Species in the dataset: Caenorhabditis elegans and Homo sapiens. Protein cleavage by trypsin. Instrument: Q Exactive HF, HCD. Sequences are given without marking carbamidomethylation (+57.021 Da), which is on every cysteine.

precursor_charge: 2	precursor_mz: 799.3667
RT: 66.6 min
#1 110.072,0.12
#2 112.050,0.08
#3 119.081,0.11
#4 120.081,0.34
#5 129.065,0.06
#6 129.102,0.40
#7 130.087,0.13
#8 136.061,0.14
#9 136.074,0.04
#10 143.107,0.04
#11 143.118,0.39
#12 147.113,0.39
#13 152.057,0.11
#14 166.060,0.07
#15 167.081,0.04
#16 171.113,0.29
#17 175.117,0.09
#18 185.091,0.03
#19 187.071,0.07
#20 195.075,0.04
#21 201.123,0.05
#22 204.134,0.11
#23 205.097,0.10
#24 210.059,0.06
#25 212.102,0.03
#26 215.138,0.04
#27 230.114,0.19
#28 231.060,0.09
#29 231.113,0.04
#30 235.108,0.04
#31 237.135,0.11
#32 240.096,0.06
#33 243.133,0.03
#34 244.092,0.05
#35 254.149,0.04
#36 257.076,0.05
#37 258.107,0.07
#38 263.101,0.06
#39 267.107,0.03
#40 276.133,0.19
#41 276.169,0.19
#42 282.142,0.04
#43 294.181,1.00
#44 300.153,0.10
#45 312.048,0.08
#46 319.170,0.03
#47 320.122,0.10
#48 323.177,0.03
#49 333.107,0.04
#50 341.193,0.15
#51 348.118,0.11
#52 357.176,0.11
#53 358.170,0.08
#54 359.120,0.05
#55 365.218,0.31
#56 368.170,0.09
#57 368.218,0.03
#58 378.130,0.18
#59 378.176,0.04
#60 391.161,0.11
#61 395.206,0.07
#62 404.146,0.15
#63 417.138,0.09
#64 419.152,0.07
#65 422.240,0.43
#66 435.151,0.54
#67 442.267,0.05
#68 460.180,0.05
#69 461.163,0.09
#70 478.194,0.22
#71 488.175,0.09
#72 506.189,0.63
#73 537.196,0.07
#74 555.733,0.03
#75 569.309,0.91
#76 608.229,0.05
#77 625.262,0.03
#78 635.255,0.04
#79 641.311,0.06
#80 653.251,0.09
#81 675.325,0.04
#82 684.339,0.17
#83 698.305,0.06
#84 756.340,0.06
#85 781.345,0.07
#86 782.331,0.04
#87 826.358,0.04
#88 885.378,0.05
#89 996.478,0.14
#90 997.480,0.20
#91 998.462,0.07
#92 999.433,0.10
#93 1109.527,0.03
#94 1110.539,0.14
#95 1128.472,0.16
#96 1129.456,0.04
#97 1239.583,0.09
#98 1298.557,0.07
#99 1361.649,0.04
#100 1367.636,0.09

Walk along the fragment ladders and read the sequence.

The neutral mass of the precursor (m/z 799.3667, 2+) is 1596.719 Da.

Take water plus a proton (19.018) as the start and read the y series from the C-terminus:
y1 147.113: +128.095 = K
y2 204.134: +57.021 = G
y3 341.193: +137.059 = H
y5 641.311: +300.118 = possibly H + Y, or N + W (order not shown)
y6 756.340: +115.029 = D
y7 885.378: +129.038 = E
y8 999.433: +114.055 = N
y9 1128.472: +129.039 = E
From the end of the y ladder to the whole peptide (MH+): 469.25 = a gap, not read here

b fragments, read from the N-terminus, starting with one proton (1.007):
b2 171.113: +170.106 = possibly A + V, or G + L/I (order not shown)
b3 300.153: +129.040 = E
b4 357.176: +57.023 = G

Given the precursor mass, the b ion at 357.176 and the y ion at 1128.472 break bonds that are 113.09 apart: L/I

What the steps support is [170.106]EGLENED[300.118]HGK; they leave the rest open. I and L are not distinguished.

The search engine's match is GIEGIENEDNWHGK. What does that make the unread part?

170.106 = GI (calculated 170.106)
300.118 = NW (calculated 300.122)
The peptide's calculated mass is 1596.717 Da.

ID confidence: very strong
Annotation:
  147.113 y1
  204.134 y2
  341.193 y3
  641.311 y5
  756.340 y6
  885.378 y7
  999.433 y8
  1128.472 y9
  1298.557 y11
  171.113 b2
  300.153 b3
  357.176 b4
  129.102 y1-H2O
  130.087 y1-NH3
  555.733 y9-H2O++
  282.142 b3-H2O
  143.118 a2
  110.072 immonium H